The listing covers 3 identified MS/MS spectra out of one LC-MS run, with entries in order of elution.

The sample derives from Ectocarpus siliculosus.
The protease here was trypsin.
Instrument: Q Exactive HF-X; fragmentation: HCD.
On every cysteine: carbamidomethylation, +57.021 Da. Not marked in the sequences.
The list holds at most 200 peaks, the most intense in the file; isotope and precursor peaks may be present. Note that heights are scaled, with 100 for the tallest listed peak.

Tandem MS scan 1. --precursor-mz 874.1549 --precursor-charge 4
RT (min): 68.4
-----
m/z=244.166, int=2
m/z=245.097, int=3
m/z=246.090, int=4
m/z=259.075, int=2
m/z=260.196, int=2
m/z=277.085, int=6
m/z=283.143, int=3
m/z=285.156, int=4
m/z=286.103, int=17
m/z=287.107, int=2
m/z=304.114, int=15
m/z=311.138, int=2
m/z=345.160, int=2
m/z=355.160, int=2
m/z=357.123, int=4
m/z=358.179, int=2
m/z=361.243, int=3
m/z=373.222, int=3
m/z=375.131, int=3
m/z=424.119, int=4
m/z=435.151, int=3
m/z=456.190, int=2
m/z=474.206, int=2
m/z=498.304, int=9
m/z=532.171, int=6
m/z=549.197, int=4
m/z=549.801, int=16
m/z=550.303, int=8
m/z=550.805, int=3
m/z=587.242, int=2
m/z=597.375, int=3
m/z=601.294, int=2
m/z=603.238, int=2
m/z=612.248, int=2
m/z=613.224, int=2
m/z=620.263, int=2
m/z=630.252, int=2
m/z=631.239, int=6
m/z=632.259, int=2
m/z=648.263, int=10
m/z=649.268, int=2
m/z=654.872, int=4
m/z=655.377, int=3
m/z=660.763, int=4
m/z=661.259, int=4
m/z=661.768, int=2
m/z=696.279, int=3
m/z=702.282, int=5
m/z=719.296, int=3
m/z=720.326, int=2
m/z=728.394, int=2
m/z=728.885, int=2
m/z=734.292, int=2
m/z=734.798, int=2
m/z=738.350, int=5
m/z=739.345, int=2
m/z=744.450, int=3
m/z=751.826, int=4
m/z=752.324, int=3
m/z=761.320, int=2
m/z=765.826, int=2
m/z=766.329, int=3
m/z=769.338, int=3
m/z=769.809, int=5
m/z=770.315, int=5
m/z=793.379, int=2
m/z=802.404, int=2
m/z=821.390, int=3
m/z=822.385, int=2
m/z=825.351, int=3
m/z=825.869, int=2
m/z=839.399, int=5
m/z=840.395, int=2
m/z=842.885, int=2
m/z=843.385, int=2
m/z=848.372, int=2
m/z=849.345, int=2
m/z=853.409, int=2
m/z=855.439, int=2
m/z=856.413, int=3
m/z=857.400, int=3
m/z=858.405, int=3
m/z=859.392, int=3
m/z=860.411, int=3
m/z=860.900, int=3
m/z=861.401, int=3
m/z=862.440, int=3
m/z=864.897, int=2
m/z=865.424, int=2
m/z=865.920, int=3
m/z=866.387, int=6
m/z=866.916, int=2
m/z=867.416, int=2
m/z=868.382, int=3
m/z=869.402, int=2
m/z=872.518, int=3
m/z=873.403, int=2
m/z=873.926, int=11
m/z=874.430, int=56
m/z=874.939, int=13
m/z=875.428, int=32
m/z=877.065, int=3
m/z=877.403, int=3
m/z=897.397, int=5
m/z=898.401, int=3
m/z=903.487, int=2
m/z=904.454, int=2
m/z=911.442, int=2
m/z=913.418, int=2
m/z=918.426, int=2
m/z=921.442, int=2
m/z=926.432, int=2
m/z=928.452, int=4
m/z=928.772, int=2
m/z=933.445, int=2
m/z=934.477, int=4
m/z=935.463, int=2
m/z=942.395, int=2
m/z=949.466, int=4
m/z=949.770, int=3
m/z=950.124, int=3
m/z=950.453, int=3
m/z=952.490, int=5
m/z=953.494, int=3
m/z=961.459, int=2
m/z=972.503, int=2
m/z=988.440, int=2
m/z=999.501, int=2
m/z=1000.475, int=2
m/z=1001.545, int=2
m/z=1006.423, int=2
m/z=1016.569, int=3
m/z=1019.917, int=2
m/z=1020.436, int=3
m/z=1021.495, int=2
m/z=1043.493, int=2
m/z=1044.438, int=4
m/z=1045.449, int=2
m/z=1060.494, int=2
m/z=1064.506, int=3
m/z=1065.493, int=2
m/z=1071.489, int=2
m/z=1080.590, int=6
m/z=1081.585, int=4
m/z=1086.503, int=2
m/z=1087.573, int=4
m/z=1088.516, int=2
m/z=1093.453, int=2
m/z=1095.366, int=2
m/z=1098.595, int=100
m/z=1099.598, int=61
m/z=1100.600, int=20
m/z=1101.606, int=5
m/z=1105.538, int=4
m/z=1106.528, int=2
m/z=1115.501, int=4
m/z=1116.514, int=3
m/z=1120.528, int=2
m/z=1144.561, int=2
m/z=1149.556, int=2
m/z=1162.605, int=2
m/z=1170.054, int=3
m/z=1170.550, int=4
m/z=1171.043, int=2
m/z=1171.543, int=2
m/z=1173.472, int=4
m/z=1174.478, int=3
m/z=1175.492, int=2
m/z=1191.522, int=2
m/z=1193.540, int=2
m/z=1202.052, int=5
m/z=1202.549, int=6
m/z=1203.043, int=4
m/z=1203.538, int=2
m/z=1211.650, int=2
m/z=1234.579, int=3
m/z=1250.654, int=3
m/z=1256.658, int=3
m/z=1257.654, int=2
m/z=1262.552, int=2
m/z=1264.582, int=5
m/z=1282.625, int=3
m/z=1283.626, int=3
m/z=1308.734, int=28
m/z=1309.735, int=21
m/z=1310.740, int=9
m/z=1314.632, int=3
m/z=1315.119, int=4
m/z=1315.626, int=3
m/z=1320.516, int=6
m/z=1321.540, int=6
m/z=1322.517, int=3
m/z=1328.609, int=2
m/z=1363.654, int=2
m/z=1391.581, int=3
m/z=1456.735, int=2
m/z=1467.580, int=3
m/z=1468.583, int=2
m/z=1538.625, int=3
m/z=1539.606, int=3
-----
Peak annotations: 260.196 (y2 +IK), 361.243 (y3 +T), 498.304 (y4 +H), 597.375 (y5 +V), 744.450 (y6 +F), 1001.545 (y8 +EQ), 1098.595 (y9 +P), 549.801 (y9²⁺), 1308.734 (y11 +PI), 654.872 (y11²⁺), 728.394 (y12²⁺ +M(ox)), 769.338 (y19³⁺), 1202.052 (y20²⁺ +P), 1314.632 (y22²⁺ +PK), 949.466 (y24³⁺ +AF), 304.114 (b3 +SSE), 435.151 (b4 +M), 549.197 (b5 +N), 648.263 (b6 +V), 719.296 (b7 +A), 866.387 (b8 +F), 1019.917 (b18²⁺), 1093.453 (b19²⁺ +M(ox)), 1080.590 (y9-H2O), 921.442 (y15-H2O²⁺), 1043.493 (y17-H2O²⁺), 1170.054 (y20-CH4SO²⁺), 1193.540 (y20-NH3²⁺), 1282.625 (y22-CH4SO²⁺), 286.103 (b3-H2O), 532.171 (b5-NH3), 630.252 (b6-H2O), 631.239 (b6-NH3), 702.282 (b7-NH3), 848.372 (b8-H2O), 849.345 (b8-NH3), 245.097 (internal M(ox)P), 246.090 (internal MN), 259.075 (internal M(ox)E-H2O), 277.085 (internal M(ox)E), 285.156 (internal NVA), 345.160 (internal MNV), 355.160 (internal PEQ), 357.123 (internal EMN-H2O), 358.179 (internal M(ox)PI), 373.222 (internal FPK), 375.131 (internal EMN), 424.119 (internal M(ox)EM(ox)), 474.206 (internal EMNV), 287.107 (b3-H2O 13C), 550.303 (y9²⁺ 13C), 550.805 (y9²⁺ 13C2), 649.268 (b6 13C), 655.377 (y11²⁺ 13C), 1081.585 (y9-H2O 13C), 1099.598 (y9 13C), 1100.600 (y9 13C2), 1101.606 (y9 13C3), 1170.550 (y20-CH4SO²⁺ 13C), 1171.043 (y20-CH4SO²⁺ 13C2), 1171.543 (y20-CH4SO²⁺ 13C3), 1202.549 (y20²⁺ 13C), 1203.043 (y20²⁺ 13C2), 1203.538 (y20²⁺ 13C3), 1309.735 (y11 13C), 1310.740 (y11 13C2)
Best candidate: SSEMNVAFPKPDSDEQM(ox)EM(ox)PIPEQFVHTIK
Chance of being right: 0.99
PTMs: oxidation on M17 and oxidation on M19 | Monoisotopic mass: 3492.5887 Da | Neutral mass: 3492.590 Da

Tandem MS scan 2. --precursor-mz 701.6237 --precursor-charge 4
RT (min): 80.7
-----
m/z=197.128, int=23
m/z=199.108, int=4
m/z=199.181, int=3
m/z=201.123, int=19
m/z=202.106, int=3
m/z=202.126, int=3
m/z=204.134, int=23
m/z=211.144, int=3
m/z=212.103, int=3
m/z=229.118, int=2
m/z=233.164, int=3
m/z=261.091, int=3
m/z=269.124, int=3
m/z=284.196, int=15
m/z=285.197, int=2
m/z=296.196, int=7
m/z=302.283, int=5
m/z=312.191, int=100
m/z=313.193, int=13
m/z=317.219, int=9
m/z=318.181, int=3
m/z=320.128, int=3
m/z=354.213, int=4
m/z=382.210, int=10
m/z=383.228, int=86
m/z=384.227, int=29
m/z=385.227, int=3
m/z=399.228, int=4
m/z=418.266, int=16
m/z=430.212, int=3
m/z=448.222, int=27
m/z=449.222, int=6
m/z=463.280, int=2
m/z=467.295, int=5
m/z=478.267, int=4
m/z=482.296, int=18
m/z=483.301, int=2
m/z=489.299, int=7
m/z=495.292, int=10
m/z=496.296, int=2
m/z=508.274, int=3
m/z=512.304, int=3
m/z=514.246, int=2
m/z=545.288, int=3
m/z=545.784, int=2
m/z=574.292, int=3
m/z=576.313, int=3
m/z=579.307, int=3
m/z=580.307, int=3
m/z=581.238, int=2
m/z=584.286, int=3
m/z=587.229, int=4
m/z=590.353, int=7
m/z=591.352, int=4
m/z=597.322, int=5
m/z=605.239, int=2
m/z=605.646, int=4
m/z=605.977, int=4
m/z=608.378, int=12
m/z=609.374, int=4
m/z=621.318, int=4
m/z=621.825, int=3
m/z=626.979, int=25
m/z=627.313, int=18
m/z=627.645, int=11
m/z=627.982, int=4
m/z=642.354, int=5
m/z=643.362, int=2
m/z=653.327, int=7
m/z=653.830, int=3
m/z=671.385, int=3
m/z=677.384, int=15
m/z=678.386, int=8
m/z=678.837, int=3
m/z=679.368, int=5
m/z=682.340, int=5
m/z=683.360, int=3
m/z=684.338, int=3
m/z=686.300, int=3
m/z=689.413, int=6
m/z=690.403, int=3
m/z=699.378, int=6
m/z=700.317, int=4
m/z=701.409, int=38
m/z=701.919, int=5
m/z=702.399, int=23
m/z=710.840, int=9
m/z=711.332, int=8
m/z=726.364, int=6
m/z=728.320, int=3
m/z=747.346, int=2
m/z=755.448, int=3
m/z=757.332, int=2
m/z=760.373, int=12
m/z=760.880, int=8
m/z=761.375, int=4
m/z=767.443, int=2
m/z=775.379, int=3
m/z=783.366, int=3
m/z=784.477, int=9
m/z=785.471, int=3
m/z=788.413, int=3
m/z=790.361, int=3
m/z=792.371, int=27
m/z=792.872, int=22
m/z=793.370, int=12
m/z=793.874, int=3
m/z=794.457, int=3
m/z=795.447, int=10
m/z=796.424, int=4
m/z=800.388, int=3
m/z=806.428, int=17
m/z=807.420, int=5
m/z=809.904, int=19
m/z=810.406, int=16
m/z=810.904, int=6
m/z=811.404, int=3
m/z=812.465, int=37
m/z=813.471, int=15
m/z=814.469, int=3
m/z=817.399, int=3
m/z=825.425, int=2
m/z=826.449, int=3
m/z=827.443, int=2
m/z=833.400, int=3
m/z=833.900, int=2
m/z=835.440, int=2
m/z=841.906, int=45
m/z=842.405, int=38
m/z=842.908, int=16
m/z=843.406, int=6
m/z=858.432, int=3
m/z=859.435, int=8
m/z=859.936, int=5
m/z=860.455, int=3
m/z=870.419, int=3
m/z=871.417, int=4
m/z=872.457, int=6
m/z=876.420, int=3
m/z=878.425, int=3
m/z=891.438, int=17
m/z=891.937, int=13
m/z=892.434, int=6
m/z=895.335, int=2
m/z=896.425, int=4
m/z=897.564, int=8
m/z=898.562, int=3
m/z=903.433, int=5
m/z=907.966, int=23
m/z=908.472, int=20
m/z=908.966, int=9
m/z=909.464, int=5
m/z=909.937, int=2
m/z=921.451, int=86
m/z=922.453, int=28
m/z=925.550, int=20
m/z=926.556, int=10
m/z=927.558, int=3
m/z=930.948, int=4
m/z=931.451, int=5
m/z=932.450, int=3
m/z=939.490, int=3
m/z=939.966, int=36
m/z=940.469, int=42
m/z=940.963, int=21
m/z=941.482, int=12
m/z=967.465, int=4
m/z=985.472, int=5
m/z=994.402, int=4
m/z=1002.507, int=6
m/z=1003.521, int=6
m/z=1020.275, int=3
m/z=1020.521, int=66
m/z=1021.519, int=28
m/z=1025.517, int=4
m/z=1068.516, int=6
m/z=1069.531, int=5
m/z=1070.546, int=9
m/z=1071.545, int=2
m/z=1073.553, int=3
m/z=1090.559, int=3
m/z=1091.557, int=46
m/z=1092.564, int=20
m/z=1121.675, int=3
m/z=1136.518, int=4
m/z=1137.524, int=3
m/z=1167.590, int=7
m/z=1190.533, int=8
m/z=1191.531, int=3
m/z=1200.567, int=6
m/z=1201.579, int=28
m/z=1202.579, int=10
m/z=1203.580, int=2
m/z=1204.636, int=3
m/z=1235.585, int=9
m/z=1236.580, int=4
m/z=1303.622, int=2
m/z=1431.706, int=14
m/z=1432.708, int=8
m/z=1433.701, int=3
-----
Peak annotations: 448.222 (y4), 576.313 (y5 +K), 545.288 (y9²⁺), 653.327 (y11²⁺ +TD), 710.840 (y12²⁺ +D), 792.371 (y13²⁺ +Y), 841.906 (y14²⁺ +V), 891.438 (y15²⁺ +V), 939.966 (y16²⁺ +P), 626.979 (y16³⁺), 211.144 (b2 +LP), 382.210 (b4 +NG), 495.292 (b5 +L), 608.378 (b6 +L), 755.448 (b7 +F), 812.465 (b8 +G), 925.550 (b9 +L), 1121.675 (b11 +PV), 384.227 (y4-CH4SO), 430.212 (y4-H2O), 678.837 (y12-CH4SO²⁺), 760.373 (y13-CH4SO²⁺), 783.366 (y13-H2O²⁺), 809.904 (y14-CH4SO²⁺), 833.400 (y14-NH3²⁺), 859.435 (y15-CH4SO²⁺), 907.966 (y16-CH4SO²⁺), 931.451 (y16-NH3²⁺), 478.267 (b5-NH3), 794.457 (b8-H2O), 354.213 (a4), 467.295 (a5), 784.477 (a8), 269.124 (internal PNG), 284.196 (internal GLL), 296.196 (internal PVV), 318.181 (internal LFG), 285.197 (internal GLL 13C), 385.227 (y4-CH4SO 13C), 449.222 (y4 13C), 496.296 (b5 13C), 627.313 (y16³⁺ 13C), 627.645 (y16³⁺ 13C2), 627.982 (y16³⁺ 13C3), 653.830 (y11²⁺ 13C), 760.880 (y13-CH4SO²⁺ 13C), 761.375 (y13-CH4SO²⁺ 13C2), 792.872 (y13²⁺ 13C), 793.370 (y13²⁺ 13C2), 793.874 (y13²⁺ 13C3), 810.406 (y14-CH4SO²⁺ 13C), 810.904 (y14-CH4SO²⁺ 13C2), 811.404 (y14-CH4SO²⁺ 13C3), 813.471 (b8 13C), 814.469 (b8 13C2), 833.900 (y14-NH3²⁺ 13C), 842.405 (y14²⁺ 13C), 842.908 (y14²⁺ 13C2), 843.406 (y14²⁺ 13C3), 859.936 (y15-CH4SO²⁺ 13C), 891.937 (y15²⁺ 13C), 892.434 (y15²⁺ 13C2), 908.472 (y16-CH4SO²⁺ 13C), 908.966 (y16-CH4SO²⁺ 13C2), 909.464 (y16-CH4SO²⁺ 13C3), 926.556 (b9 13C), 927.558 (b9 13C2), 940.469 (y16²⁺ 13C), 940.963 (y16²⁺ 13C2)
Best candidate: LPNGLLFGLPVVYDTDREDLKPGM(ox)K
Chance of being right: 0.98
PTMs: oxidation on M24 | Monoisotopic mass: 2802.4626 Da | Neutral mass: 2802.466 Da

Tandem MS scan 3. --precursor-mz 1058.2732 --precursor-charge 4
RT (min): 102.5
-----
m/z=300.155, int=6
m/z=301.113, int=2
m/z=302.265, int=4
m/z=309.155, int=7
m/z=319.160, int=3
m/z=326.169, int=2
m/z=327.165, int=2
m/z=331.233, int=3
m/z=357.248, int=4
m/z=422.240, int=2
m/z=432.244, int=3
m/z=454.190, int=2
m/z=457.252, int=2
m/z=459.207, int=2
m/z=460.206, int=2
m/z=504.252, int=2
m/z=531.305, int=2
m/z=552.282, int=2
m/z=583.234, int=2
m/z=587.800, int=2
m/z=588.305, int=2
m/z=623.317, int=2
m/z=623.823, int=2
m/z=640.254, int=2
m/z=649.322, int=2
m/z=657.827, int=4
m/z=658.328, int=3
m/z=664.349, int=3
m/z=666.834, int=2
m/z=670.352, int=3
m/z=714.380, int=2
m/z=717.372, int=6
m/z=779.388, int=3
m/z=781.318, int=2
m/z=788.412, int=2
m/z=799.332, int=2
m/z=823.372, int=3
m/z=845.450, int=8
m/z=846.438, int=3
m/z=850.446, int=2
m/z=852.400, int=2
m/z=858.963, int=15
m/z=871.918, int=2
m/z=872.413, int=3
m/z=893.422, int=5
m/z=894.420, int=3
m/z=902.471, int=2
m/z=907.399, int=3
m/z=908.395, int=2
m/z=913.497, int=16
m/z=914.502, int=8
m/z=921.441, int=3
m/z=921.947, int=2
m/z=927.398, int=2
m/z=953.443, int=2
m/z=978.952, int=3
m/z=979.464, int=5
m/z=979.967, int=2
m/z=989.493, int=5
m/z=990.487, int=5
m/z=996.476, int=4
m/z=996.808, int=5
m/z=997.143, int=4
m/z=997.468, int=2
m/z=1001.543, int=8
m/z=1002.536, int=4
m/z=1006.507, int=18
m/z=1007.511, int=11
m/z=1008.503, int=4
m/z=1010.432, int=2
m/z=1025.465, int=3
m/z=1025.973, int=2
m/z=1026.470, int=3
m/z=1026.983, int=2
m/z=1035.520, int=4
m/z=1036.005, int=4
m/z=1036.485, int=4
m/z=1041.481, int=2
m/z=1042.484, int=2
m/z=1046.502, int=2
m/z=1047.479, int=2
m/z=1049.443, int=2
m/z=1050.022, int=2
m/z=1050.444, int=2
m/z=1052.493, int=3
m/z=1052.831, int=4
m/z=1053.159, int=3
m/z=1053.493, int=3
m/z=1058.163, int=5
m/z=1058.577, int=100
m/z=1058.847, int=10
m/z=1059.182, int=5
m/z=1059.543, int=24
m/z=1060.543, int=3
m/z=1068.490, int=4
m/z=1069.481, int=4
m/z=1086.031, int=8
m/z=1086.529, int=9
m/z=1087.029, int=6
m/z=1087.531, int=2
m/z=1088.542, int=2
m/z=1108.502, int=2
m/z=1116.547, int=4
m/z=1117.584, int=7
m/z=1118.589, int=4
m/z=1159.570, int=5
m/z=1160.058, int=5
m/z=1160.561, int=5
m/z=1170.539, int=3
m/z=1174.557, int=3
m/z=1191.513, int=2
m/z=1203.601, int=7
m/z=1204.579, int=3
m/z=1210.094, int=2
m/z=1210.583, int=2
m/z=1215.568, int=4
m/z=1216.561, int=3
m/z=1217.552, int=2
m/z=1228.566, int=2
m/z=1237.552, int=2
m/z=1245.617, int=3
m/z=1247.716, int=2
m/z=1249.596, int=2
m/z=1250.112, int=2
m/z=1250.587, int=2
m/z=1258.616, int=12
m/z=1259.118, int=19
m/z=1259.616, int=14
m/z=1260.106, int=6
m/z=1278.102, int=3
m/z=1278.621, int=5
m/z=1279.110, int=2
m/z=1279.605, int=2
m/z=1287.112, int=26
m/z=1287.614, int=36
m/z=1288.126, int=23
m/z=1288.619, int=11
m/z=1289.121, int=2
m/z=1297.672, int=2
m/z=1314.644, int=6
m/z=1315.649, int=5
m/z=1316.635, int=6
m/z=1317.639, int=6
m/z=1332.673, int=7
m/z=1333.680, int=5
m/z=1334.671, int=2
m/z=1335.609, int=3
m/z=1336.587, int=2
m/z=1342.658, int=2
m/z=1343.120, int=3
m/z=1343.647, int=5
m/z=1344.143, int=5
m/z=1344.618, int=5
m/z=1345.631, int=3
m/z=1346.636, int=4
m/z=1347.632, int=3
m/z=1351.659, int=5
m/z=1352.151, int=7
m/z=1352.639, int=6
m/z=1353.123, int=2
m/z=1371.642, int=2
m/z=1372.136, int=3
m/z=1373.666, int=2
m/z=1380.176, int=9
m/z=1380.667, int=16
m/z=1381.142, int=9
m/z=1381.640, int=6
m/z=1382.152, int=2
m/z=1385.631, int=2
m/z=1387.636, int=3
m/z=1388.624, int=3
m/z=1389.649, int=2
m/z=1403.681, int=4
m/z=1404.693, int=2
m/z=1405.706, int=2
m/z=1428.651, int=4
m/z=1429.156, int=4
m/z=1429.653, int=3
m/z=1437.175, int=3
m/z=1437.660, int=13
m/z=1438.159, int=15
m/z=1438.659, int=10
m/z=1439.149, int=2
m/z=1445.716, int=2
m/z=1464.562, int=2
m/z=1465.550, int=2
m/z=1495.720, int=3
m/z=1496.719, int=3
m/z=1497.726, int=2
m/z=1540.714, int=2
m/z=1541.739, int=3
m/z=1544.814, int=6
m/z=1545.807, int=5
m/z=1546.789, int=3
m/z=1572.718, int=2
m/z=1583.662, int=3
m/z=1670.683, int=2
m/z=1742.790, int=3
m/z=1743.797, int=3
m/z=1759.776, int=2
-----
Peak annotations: 319.160 (y3 +DGK), 432.244 (y4 +I), 531.305 (y5 +V), 717.372 (y7 +GE), 913.497 (y9 +PV), 457.252 (y9²⁺), 1117.584 (y11 +GF), 1495.720 (y14 +YSQ), 1343.647 (y25²⁺), 664.349 (b5), 779.388 (b6 +D), 893.422 (b7 +N), 1006.507 (b8 +L), 552.282 (b9²⁺ +P), 587.800 (b10²⁺ +A), 1245.617 (b11 +A), 623.317 (b11²⁺), 1332.673 (b12 +S), 666.834 (b12²⁺), 1544.814 (b14 +LV), 1086.031 (b20²⁺), 1742.790 (y16-NH3), 871.918 (y16-NH3²⁺), 989.493 (b8-NH3), 1314.644 (b12-H2O), 657.827 (b12-H2O²⁺), 714.380 (b13-H2O²⁺), 1278.102 (b24-NH3²⁺), 326.169 (internal PVE), 327.165 (internal PAAS), 588.305 (b10²⁺ 13C), 623.823 (b11²⁺ 13C), 658.328 (b12-H2O²⁺ 13C), 872.413 (y16-NH3²⁺ 13C), 894.420 (b7 13C), 914.502 (y9 13C), 1007.511 (b8 13C), 1086.529 (b20²⁺ 13C), 1087.029 (b20²⁺ 13C2), 1087.531 (b20²⁺ 13C3), 1118.589 (y11 13C), 1315.649 (b12-H2O 13C), 1333.680 (b12 13C), 1334.671 (b12 13C2), 1344.143 (y25²⁺ 13C), 1496.719 (y14 13C), 1497.726 (y14 13C2), 1545.807 (b14 13C), 1743.797 (y16-NH3 13C)
Best candidate: HNWIIDNLPAASLVPVEGEDATQTYYSQGFPVGEVIDGK
Chance of being right: 0.90
PTMs: none | Monoisotopic mass: 4229.0593 Da | Neutral mass: 4229.064 Da